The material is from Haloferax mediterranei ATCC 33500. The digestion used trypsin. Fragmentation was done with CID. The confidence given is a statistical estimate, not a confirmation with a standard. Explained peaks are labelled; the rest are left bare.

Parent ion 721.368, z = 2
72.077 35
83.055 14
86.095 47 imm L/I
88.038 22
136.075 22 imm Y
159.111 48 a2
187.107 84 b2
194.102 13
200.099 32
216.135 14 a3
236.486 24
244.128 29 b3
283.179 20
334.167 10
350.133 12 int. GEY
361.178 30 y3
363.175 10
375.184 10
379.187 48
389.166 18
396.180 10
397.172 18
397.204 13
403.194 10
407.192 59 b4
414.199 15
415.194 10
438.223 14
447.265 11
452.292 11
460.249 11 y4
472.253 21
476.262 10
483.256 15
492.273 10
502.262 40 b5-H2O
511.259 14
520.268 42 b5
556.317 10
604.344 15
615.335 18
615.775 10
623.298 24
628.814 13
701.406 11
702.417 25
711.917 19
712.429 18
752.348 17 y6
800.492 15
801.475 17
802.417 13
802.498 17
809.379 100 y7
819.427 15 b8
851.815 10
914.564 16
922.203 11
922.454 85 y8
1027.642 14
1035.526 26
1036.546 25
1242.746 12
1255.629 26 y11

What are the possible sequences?
SVGYIIGEYVGER
Conf.: 99%

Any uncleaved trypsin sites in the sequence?
Missed cleavages: none.